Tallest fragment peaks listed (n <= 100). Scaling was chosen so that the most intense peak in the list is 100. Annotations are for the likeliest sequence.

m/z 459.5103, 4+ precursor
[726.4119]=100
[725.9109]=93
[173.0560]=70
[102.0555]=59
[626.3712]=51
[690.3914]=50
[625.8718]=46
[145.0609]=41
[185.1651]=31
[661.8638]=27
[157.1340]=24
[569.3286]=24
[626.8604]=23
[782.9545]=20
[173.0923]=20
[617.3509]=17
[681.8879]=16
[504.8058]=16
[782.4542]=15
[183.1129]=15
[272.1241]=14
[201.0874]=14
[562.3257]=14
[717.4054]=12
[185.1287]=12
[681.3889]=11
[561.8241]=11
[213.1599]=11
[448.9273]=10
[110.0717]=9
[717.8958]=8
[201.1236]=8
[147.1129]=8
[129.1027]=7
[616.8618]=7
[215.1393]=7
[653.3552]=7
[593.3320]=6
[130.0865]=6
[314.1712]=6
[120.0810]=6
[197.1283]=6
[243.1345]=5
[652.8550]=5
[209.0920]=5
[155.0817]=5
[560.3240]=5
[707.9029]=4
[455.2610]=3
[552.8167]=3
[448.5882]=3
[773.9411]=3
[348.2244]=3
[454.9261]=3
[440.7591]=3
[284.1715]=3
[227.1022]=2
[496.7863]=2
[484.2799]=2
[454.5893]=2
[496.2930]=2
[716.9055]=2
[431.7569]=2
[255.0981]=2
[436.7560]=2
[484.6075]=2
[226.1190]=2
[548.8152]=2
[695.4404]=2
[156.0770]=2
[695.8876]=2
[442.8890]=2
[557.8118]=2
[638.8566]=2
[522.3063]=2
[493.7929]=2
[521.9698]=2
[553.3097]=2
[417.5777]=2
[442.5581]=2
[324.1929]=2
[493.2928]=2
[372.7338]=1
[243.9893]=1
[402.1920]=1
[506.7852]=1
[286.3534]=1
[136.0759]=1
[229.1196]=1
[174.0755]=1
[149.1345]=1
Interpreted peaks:
147.1129 y1
284.1715 y2
695.4404 y5
348.2244 y5^2+
504.8058 y8^2+
569.3286 y9^2+
625.8718 y10^2+
417.5777 y10^3+
690.3914 y11^2+
725.9109 y12^2+
484.2799 y12^3+
782.4542 y13^2+
521.9698 y13^3+
173.0560 b1
272.1241 b2
129.1027 y1-H2O
130.0865 y1-NH3
496.2930 y8-NH3^2+
560.3240 y9-H2O^2+
616.8618 y10-H2O^2+
617.3509 y10-NH3^2+
681.3889 y11-H2O^2+
716.9055 y12-H2O^2+
773.9411 y13-NH3^2+
717.8958 b12-H2O^2+
145.0609 a1
157.1340 internal-LA-CO
173.0923 internal-AE-CO
185.1287 internal-LA
185.1651 internal-VL-CO
201.0874 internal-AE
213.1599 internal-VL
215.1393 internal-EL-CO
243.1345 internal-EL
314.1712 internal-LAE
102.0555 E immonium
110.0717 H immonium
522.3063 y13^3+ 13C
626.3712 y10^2+ 13C
681.8879 y11-H2O^2+ 13C
726.4119 y12^2+ 13C
782.9545 y13^2+ 13C
Top hit: (carb)-EVLAELEALERRVHK
ID confidence: 99%
Alternative assignments: -
Molecular formula: C79H135N25O25
Share of listed intensity explained: 79%
Cleavages seen: 10 of 14

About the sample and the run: The sample was prepared from Homo sapiens. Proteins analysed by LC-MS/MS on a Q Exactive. Sample conditions: method: Q Exactive, LC-MS/MS. Protease for the digest: trypsin. Fragmentation: HCD.